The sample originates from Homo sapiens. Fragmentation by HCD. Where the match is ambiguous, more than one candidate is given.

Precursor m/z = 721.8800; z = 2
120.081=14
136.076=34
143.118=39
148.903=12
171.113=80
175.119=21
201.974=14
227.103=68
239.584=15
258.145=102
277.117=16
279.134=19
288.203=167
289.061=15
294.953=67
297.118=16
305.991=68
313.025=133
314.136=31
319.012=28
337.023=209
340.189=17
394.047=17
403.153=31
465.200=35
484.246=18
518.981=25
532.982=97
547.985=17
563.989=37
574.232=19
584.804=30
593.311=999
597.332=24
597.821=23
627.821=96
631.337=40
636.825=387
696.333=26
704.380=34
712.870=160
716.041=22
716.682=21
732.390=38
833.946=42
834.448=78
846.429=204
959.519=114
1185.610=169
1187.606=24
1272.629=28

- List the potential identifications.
  GLSPEINTLDDIR (99%)

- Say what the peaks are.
  a2	143.118
b2	171.113
y1	175.119
PE internal	227.103
b3	258.145
y2	288.203
SPE internal	314.136
PEI internal	340.189
b5	484.246
y10-NH3 2+	584.804
y10 2+	593.311
b6	597.332
y11-H2O 2+	627.821
y5	631.337
y11 2+	636.825
parent-H2O 2+	712.870
y6	732.390
y7	846.429
y8	959.519
y10	1185.610
y11	1272.629

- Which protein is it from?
  Protein phosphatase 3 catalytic subunit alpha (PPP3CA, Q08209), residues 201 to 213.

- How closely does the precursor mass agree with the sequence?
  m/z (calc) = 721.8779; error = +2.9 ppm.

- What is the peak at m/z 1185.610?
  The signal at m/z 1185.610 is annotated y10: the last 10 residues (PEINTLDDIR), charge 1+.

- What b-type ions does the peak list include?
  b2, b3, b5 and b6.